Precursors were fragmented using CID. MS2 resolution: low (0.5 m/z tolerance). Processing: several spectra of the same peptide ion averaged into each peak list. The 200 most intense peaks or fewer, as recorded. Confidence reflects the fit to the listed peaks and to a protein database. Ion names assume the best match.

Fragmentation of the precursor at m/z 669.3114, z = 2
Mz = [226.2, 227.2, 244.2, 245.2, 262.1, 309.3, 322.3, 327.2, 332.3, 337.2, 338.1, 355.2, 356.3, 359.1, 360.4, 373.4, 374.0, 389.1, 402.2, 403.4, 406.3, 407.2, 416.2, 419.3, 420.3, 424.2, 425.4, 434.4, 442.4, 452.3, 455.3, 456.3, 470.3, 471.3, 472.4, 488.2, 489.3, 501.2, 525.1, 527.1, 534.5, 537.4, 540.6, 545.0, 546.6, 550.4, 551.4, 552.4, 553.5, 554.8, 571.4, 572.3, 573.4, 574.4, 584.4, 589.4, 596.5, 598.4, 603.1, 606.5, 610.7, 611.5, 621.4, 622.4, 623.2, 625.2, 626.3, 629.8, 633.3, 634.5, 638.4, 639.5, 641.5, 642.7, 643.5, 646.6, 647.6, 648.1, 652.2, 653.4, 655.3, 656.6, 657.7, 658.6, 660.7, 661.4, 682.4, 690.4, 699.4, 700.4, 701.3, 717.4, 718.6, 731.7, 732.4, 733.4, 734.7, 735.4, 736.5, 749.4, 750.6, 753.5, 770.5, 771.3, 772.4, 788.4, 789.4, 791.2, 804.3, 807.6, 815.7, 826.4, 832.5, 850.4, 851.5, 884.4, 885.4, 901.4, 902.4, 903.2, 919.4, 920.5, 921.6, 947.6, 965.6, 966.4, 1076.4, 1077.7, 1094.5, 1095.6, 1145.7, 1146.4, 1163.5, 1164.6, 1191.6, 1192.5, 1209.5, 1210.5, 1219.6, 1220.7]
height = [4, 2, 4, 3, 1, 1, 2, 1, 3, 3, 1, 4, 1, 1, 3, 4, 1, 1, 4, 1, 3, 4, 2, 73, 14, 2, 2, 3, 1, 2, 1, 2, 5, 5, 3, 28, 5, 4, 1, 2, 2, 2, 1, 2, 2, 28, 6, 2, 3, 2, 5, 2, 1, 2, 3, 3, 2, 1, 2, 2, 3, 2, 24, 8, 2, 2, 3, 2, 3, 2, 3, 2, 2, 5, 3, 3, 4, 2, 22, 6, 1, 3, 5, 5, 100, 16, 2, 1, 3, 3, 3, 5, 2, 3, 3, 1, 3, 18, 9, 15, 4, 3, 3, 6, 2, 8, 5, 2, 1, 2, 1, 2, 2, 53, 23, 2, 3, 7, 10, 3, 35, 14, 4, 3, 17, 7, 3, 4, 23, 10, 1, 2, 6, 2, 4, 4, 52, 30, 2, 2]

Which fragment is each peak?
660.7 -> prec-H2O 2+ | 419.3 -> y3 | 850.4 -> y7 | 1209.5 -> y10 | 919.4 -> b8 | 1210.5 -> y10 13C | 488.2 -> b4 | 550.4 -> y4 | 621.4 -> y5 | 1094.5 -> y9 | 851.5 -> y7 13C | 965.6 -> y8 | 749.4 -> y6 | 420.3 -> y3 13C | 920.5 -> b8 13C | 1095.6 -> y9 13C | 902.4 -> b8-NH3 | 622.4 -> y5 13C | 788.4 -> b7 | 966.4 -> y8 13C | 901.4 -> b8-H2O | 551.4 -> y4 13C | 1163.5 -> b10 | 771.3 -> b7-NH3 | 489.3 -> b4 13C | 717.4 -> b6 | 470.3 -> b4-H2O | 789.4 -> b7 13C | 402.2 -> y3-NH3 | 750.6 -> y6 13C | 244.2 -> b2 | 226.2 -> b2-H2O | 355.2 -> b3-H2O | 1192.5 -> y10-NH3 | 1191.6 -> y10-H2O | 732.4 -> y6-NH3 | 589.4 -> b5 | 700.4 -> b6-NH3 | 699.4 -> b6-H2O | 1164.6 -> b10 13C | 832.5 -> y7-H2O | 772.4 -> b7-NH3 13C | 718.6 -> b6 13C | 733.4 -> y6-NH3 13C | 403.4 -> y3-NH3 13C

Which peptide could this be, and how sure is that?
1) KDEDTQAMPFR: 99%